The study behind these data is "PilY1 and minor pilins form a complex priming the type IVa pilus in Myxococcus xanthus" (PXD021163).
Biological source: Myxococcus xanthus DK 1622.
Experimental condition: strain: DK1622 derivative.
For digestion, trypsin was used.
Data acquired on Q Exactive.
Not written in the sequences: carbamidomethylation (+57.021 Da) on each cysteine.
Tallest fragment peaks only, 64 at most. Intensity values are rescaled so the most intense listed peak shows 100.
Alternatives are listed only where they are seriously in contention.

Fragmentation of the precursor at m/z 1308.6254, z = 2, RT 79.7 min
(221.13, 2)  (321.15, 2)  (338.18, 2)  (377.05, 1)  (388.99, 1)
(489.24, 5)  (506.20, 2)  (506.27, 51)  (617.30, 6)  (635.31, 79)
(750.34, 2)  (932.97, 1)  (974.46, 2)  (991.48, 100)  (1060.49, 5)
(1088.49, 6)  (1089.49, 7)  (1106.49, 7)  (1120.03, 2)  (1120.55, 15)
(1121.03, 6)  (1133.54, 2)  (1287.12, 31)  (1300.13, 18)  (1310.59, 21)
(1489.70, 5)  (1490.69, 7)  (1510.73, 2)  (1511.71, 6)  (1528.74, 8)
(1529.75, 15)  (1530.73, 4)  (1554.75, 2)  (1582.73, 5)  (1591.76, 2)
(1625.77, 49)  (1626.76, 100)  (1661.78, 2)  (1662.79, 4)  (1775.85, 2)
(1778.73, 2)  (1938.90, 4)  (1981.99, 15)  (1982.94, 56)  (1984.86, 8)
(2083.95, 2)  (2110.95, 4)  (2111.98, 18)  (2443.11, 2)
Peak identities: y2 = 338.18, y4 = 506.27, y5 = 635.31, y6 = 750.34, y9 = 991.48, y10 = 1106.49, y21++ = 1120.03, b14 = 1510.73, b15 = 1625.77, b20 = 2110.95, y2-NH3 = 321.15, y4-NH3 = 489.24, y5-H2O = 617.30, y9-NH3 = 974.46, y10-H2O = 1088.49, y10-NH3 = 1089.49, y13-NH3 = 1489.70, y15-NH3 = 1661.78, a2 = 221.13, prec-NH3++ = 1300.13, y13-NH3 iso1 = 1490.69
Call: TFEGSMTALATPFRN(deam)GALDEPAYR
Confidence: 90%
PTMs: deamidation on N15 | Formula: C115H174N30O38S | Calculated monoisotopic mass: 2615.2326 Da | Intensity explained: 51% | Cleavages seen: 7 of 23 | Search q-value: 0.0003 | Protein: 4-hydroxy-tetrahydrodipicolinate synthase (dapA, Q1CZV8) | Residues: 3-26 | Organism: Myxococcus xanthus